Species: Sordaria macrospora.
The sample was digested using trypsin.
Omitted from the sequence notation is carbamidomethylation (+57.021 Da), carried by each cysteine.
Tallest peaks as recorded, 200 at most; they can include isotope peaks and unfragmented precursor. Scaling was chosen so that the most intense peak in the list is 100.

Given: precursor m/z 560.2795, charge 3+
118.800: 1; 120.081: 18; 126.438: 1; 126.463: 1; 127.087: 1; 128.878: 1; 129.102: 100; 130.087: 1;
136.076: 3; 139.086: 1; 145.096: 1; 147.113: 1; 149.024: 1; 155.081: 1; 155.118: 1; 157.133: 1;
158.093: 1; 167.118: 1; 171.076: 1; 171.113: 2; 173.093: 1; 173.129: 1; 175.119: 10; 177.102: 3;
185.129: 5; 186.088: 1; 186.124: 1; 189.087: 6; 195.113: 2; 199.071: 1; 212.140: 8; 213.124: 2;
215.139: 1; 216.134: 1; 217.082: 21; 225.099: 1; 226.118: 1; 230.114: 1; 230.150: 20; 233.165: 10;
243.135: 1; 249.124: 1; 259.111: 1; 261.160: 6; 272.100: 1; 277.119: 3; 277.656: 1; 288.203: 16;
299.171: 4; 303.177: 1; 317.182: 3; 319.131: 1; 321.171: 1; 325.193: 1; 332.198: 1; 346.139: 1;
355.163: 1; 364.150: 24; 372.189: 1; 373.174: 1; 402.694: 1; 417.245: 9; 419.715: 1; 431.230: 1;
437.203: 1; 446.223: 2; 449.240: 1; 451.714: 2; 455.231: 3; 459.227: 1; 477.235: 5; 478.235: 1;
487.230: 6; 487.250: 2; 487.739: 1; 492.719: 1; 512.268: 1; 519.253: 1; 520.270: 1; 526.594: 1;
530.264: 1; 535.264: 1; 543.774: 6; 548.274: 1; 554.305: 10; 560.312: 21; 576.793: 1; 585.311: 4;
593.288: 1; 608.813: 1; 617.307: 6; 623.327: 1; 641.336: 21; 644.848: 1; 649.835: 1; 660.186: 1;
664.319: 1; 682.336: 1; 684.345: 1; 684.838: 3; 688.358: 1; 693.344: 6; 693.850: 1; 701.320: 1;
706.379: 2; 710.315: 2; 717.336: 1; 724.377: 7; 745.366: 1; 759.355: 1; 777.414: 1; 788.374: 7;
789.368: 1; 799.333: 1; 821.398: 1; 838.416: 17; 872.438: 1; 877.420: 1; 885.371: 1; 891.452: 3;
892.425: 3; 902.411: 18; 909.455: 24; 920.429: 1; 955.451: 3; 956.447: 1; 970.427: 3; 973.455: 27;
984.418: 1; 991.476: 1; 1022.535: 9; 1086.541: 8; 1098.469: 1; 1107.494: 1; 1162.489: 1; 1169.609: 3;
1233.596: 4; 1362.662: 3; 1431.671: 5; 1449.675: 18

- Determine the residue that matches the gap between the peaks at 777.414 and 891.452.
  With a residue mass of 114.043, asparagine (N) matches the gap of 114.038.

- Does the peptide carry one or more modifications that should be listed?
  Yes, the following: oxidation on M9.

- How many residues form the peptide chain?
  Number of residues: 14.

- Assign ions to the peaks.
  y8 (973.46), int. SEF (364.15), y8-CH4SO (909.46), int. SE (217.08), y5 (641.34), b2 (230.15), Imm-F (120.08), y7 (902.41), y12 (1449.68), y7-CH4SO (838.42), y2 (288.20), y4 (554.31), y1 (175.12), int. FL-CO (233.17), y9-CH4SO (1022.54), y3 (417.25), b2-H2O (212.14), y9 (1086.54), y6 (788.37), y6-CH4SO (724.38), y10 2+ (617.31), y8 2+ (487.23), int. FL (261.16), int. SE-CO (189.09), y9 2+ (543.77), y12-H2O (1431.67), int. LA (185.13), int. SEFL (477.24), y10 (1233.60), b3-H2O (299.17), y10-CH4SO 2+ (585.31), y8-H2O (955.45), b3 (317.18), y11 (1362.66), int. EF (277.12), y10-CH4SO (1169.61), b8 (891.45), y8-CH4SO 2+ (455.23), b2-NH3 (213.12), y7 2+ (451.71), b4 (446.22), b6 (706.38), y5-H2O (623.33), int. SEF-H2O (346.14), b5 (593.29), int. EI (243.14), y7-CH4SO 2+ (419.72), int. EI-CO (215.14), int. EF-CO (249.12), y9-NH3 2+ (535.26), int. SH (225.10), b7 (777.41), int. FLA (332.20), y1-NH3 (158.09), y13 3+ (526.59), b6-H2O (688.36), y4 2+ (277.66), int. SE-H2O (199.07), y8-H2O isotope (956.45), int. LA-CO (157.13), y5 2+ (321.17), int. AN (186.09), int. KS (216.13), int. SEFL isotope (478.24)

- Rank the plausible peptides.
  TKSEFLANM(+15.99)SHEIR [almost certain]